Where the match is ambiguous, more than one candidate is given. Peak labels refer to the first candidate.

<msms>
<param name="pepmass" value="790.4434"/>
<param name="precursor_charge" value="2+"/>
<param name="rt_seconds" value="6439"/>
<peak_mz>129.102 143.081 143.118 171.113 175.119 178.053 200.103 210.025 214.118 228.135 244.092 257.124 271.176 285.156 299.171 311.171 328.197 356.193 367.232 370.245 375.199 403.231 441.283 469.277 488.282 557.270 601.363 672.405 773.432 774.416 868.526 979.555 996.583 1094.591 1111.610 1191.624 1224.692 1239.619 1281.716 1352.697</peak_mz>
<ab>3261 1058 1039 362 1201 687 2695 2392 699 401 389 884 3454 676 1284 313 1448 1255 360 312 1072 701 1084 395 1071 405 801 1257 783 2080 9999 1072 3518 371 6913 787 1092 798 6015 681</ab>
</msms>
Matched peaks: 143.081 is b2, 143.118 is internal GI-CO, 171.113 is internal GI, 175.119 is y1, 200.103 is b3, 214.118 is internal GVG, 228.135 is internal AGV, 244.092 is internal DQ, 271.176 is a4, 285.156 is internal AGVG, 299.171 is b4, 328.197 is a5, 356.193 is b5, 375.199 is y3, 441.283 is a6, 469.277 is b6, 488.282 is y4, 601.363 is y5, 672.405 is y6, 868.526 is y8, 979.555 is y9-NH3, 996.583 is y9, 1094.591 is y10-NH3, 1111.610 is y10, 1224.692 is y11, 1281.716 is y12
Assignment: AAGVGIDQPVALLAER
Assignment confidence: confident
PTMs: none; Molecular formula: C69H118N20O22; Share of listed intensity explained: 78%; Bond coverage: 12 of 15; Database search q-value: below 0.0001; Protein match: PvdL (pvdL, Q9I157); Species: Pseudomonas aeruginosa

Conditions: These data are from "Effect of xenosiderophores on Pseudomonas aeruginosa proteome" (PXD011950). The sample was taken from Pseudomonas aeruginosa PAO1. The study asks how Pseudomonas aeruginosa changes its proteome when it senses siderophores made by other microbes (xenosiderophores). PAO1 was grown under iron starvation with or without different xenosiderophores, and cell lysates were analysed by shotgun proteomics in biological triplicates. Conditions of this sample: strain: PAO1; material: cell lysate; medium: iron-starvation medium. Digestion: trypsin. Measurements were performed with Q Exactive as the instrument.